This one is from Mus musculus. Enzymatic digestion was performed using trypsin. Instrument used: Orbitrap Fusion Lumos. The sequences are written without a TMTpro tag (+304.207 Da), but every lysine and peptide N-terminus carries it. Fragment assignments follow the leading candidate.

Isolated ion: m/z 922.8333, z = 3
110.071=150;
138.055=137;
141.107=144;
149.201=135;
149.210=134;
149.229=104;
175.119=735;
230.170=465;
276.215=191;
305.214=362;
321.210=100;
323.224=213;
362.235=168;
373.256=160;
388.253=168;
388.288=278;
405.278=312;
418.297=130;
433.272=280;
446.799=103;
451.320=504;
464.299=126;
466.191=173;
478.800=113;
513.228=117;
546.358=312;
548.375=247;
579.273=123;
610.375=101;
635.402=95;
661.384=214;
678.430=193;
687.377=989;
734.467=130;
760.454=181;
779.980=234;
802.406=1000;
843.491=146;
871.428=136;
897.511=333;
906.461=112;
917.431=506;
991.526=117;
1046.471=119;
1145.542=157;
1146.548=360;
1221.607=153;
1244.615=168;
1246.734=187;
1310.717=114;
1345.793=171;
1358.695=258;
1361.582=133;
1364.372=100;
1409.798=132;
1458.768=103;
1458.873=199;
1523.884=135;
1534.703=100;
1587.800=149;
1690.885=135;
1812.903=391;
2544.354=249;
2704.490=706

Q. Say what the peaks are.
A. y1 +R 175.119 | y3 +VV 373.256 | y6 +QGE 687.377 | y7 +D 802.406 | y8 +N[Deamidated] 917.431 | y9 +E 1046.471 | y10 +V 1145.542 | y11 +V 1244.615 | y16++ 906.461 | b6 1310.717 | b7 +V 1409.798 | b6-CH4SO 1246.734 | b7-CH4SO 1345.793 | b8-CH4SO 1458.873 | intact tag 305.214

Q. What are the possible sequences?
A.
1) M[Oxidation]AKPEEVLVVEN[Deamidated]DQGEVVR	95%

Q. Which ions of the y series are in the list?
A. y1, y3, y6, y7, y8, y9, y10, y11 and y16.